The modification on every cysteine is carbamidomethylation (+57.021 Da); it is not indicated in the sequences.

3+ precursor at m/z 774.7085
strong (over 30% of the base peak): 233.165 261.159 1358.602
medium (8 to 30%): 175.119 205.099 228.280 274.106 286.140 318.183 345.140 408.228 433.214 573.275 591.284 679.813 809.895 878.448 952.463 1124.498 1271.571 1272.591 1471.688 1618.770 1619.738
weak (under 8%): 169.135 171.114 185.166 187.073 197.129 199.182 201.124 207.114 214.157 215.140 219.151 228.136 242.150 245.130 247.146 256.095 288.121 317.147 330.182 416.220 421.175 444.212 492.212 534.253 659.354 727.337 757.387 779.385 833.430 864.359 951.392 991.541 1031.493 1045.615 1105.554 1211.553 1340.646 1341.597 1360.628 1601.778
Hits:
* LFGTDAVFLSFGDD[Dehydrated]KGFDFNK [0.65]
* LFGTDAVFLSFGD[Dehydrated]DKGFDFNK [0.20]
* LFGTDAVFLSFGDDKGFD[Dehydrated]FNK [0.05]
Precursor neutral mass: 2321.104 Da
Peak assignments (top candidate): 408.228 y3, 727.337 y6, 952.463 y8, 1124.498 y10, 1271.571 y11, 1358.602 y12, 679.813 y12++, 1471.688 y13, 1618.770 y14, 809.895 y14++, 261.159 b2, 318.183 b3, 534.253 b5, 1031.493 b19++, 1341.597 y12-NH3, 833.430 b8-H2O, 233.165 a2, 171.114 int(AV), 187.073 int(DA), 201.124 int(LS), 205.099 int(FG), 219.151 int(VF-CO), 247.146 int(VF), 256.095 int(GTD-H2O), 274.106 int(GTD), 286.140 int(DAV), 288.121 int(TDA), 345.140 int(GTDA), 421.175 int(FGTD)

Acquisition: The specimen is from Bombyx mori. Sample details: material: whole animal; time: egg, freshly laid (white); stage: egg. The protease used was trypsin. The instrument was Orbitrap Exploris 480, and the fragmentation method was HCD.